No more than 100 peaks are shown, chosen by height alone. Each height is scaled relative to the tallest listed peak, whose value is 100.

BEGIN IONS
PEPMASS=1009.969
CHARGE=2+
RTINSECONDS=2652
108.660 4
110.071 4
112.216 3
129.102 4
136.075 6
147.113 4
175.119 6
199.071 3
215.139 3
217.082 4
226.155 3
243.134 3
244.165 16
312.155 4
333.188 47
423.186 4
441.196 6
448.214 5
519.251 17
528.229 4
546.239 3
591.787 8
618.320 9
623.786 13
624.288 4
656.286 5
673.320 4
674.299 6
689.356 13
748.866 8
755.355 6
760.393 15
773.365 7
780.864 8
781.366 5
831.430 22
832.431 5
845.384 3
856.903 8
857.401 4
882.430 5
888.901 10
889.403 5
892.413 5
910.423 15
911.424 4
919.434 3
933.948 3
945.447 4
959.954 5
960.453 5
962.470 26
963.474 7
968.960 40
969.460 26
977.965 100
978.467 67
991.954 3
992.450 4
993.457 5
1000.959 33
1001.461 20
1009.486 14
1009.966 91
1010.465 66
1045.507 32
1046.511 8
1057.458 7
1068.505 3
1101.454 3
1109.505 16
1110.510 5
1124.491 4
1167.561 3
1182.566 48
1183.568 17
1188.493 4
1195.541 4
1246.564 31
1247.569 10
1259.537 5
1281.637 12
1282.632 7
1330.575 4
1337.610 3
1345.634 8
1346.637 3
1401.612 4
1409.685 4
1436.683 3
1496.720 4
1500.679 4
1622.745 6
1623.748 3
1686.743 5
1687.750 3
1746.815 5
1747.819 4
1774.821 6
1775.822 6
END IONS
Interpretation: ELSESQVHM[+15.9949]MAAAVADGTR (very high, 99%)
Formula: C81H135N25O31S2; Monoisotopic mass: 2017.9197 Da; Matched intensity: 84%; Cleavages seen: 17 of 18; Protein's organism: Homo sapiens; Order taken from the database: G17-T18
Peak identities: 175.119 = y1; 333.188 = y3; 448.214 = y4; 519.251 = y5; 618.320 = y6; 689.356 = y7; 760.393 = y8; 831.430 = y9; 962.470 = y10; 1109.505 = y11; 1246.564 = y12; 623.786 = y12^2; 1345.634 = y13; 673.320 = y13^2; 780.864 = y15^2; 845.384 = y16^2; 888.901 = y17^2; 945.447 = y18^2; 243.134 = b2; 546.239 = b5; 674.299 = b6; 773.365 = b7; 910.423 = b8; 1057.458 = b9; 1188.493 = b10; 1259.537 = b11; 1330.575 = b12; 1401.612 = b13; 1500.679 = b14; 1686.743 = b16; 1045.507 = y11-CH4SO; 1182.566 = y12-CH4SO; 591.787 = y12-CH4SO^2; 1281.637 = y13-CH4SO; 1409.685 = y14-CH4SO; 1496.720 = y15-CH4SO; 748.866 = y15-CH4SO^2; 856.903 = y17-CH4SO^2; 312.155 = b3-H2O; 441.196 = b4-H2O; 528.229 = b5-H2O; 656.286 = b6-H2O; 755.355 = b7-H2O; 892.413 = b8-H2O; 993.457 = b9-CH4SO; 1195.541 = b11-CH4SO; 1337.610 = b13-CH4SO; 1436.683 = b14-CH4SO; 1622.745 = b16-CH4SO; 215.139 = a2; 882.430 = a8; 977.965 = prec-CH4SO^2; 1000.959 = prec-H2O^2; 1009.966 = prec^2; 199.071 = SE-H2O internal; 217.082 = SE internal; 110.071 = immonium H; 624.288 = y12^2 M+1; 781.366 = y15^2 M+1; 832.431 = y9 M+1; 857.401 = y17-CH4SO^2 M+1; 889.403 = y17^2 M+1; 911.424 = b8 M+1; 963.474 = y10 M+1; 978.467 = prec-CH4SO^2 M+1; 1001.461 = prec-H2O^2 M+1; 1010.465 = prec^2 M+1; 1046.511 = y11-CH4SO M+1; 1110.510 = y11 M+1; 1183.568 = y12-CH4SO M+1; 1247.569 = y12 M+1; 1282.632 = y13-CH4SO M+1; 1346.637 = y13 M+1; 1623.748 = b16-CH4SO M+1; 1687.750 = b16 M+1

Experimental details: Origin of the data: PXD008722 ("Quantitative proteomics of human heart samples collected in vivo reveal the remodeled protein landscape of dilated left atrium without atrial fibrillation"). The sample was prepared from Homo sapiens. Recorded for this sample: material: right atrium biopsy; clinical group: mitral valve regurgitation; fraction: 1. Enzyme used for proteolysis: trypsin. The instrument was Q Exactive, and the fragmentation method was HCD.